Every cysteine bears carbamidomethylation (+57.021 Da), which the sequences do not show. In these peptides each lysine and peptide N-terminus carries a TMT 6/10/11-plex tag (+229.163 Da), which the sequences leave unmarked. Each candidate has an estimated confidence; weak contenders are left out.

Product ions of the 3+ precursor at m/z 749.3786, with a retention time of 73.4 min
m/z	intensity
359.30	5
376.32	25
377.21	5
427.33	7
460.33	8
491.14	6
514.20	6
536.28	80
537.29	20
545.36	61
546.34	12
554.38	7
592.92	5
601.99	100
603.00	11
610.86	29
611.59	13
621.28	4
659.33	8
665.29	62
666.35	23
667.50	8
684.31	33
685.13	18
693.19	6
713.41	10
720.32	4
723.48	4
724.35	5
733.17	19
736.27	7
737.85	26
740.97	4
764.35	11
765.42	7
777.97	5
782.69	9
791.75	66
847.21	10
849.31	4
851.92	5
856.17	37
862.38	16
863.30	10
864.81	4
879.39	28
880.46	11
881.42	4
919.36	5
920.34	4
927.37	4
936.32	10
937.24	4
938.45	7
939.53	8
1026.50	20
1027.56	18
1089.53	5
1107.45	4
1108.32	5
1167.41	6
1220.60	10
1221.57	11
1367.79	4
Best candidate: EWPGYGSTLFDVECK (secure)
Modified residues: only the fixed ones | Molecular formula: C97[13C]8H154N20[15N]2O30S | Precursor error: +0.4 ppm | Matched intensity: 68% | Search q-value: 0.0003 | Protein: Unconventional myosin-X (MYO10, Q9HD67) | Protein's organism: Homo sapiens | Neutral mass: 2245.114 Da
Explained peaks: 601.99 [b9-H2O++]; 536.28 [y2]; 791.75 [b12++]; 665.29 [y3]; 545.36 [b8-H2O++ or b2]; 856.17 [b13++]; 684.31 [b10++]; 610.86 [b9++]; 879.39 [y5]; 376.32 [y1]; 666.35 [y3 iso1]; 537.29 [y2 iso1]; 1026.50 [y6]; 862.38 [b5]; 764.35 [y4]; 880.46 [y5 iso1]; 863.30 [b5 iso1]; 1220.60 [b9]; 460.33 [b6++]; 554.38 [b8++]; 377.21 [y1 iso1]; 919.36 [b6]; 1089.53 [b8-H2O]; 621.28 [y8++]; 1107.45 [b8]

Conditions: The sample material stems from Homo sapiens. Conditions of this sample: material: cells (streptavidin-enriched proximity-labeled proteins); genotype: doxycycline-inducible AT1R-APEX overexpression; extract: biotin-streptavidin enrichment; method: TMT multiplexed labeling, Orbitrap. The proteins had been digested by trypsin. The fragmentation method was CID. MS2 resolution: low (0.5 m/z tolerance).